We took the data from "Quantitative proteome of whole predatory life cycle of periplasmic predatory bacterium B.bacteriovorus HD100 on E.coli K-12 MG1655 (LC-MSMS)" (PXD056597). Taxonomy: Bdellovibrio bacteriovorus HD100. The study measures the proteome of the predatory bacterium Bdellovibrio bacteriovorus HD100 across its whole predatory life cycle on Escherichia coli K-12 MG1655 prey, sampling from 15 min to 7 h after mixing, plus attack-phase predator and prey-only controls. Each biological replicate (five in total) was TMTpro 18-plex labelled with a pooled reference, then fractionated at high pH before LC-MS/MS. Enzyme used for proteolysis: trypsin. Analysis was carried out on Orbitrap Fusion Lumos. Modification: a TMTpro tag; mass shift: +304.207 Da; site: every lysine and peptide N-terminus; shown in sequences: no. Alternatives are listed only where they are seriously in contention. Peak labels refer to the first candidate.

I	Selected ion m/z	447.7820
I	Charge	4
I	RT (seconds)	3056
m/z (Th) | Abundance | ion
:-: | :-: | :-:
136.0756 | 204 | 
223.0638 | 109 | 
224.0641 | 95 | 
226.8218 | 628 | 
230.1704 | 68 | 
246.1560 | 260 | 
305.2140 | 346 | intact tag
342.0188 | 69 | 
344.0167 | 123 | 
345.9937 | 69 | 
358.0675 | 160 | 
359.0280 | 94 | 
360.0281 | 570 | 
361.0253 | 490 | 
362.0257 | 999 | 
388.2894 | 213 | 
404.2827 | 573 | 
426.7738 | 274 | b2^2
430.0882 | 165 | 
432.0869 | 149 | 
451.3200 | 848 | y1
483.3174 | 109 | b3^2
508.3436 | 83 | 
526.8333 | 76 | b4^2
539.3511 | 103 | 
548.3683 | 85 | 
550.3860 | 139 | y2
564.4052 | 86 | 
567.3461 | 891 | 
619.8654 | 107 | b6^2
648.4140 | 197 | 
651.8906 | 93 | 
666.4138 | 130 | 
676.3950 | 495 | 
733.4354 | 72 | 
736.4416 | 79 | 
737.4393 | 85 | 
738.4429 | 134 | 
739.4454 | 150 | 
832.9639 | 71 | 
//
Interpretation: DKISADVK - 99%
PTMs: only the fixed ones; Matched intensity: 20%; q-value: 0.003; Source protein: Glutamyl-tRNA amidotransferase (Bd0240, Q6MR59); Location: 5-12; Taxon: Bdellovibrio bacteriovorus; Neutral mass: 1787.099 Da; Stretches of unproven order: D1-K2, A5-D6